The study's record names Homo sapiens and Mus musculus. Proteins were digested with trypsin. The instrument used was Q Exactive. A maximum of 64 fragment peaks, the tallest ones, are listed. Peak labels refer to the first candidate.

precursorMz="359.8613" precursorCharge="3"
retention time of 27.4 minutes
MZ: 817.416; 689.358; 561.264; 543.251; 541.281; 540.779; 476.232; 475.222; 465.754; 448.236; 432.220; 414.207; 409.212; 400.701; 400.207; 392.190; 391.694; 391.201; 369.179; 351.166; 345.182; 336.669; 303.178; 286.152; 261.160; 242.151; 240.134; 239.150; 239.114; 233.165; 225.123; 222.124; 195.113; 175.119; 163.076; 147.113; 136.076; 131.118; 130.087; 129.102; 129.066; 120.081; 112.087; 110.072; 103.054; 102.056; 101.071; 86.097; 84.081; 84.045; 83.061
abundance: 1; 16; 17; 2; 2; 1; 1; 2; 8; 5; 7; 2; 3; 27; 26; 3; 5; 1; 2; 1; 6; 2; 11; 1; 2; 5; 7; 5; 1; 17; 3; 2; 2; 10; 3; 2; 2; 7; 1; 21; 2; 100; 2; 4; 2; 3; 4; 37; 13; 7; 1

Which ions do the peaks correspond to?
y1+ +R: 175.119
y2+ +Q: 303.178
y3+ +E: 432.220
y4+ +E: 561.264
y5+ +K: 689.358
y5++: 345.182
y6+ +Q: 817.416
y6++: 409.212
y7++ +L: 465.754
b2+ +FL: 261.160
y2-NH3+: 286.152
y3-H2O+: 414.207
y4-H2O+: 543.251
y5-NH3++: 336.669
y6-H2O++: 400.207
y6-NH3++: 400.701
a2+: 233.165
LQ internal: 242.151
E-H2O immonium: 84.045
K-NH3 immonium: 84.081
L/I immonium: 86.097
Q immonium: 101.071
E immonium: 102.056
R-NH3 immonium: 112.087
F immonium: 120.081

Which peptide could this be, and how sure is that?
FLQKEEQR
Chance of being right: 0.99

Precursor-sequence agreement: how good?
The m/z should be 359.8611 in theory, so the error is +0.6 ppm.

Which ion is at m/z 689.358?
At m/z 689.358: y5+, corresponding to the last 5 residues (KEEQR), charge 1+.

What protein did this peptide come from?
STE20-like serine/threonine-protein kinase (SLK, Q9H2G2, Homo sapiens), residues 836 to 843.

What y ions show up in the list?
y1, y2, y3, y4, y5, y6 and y7.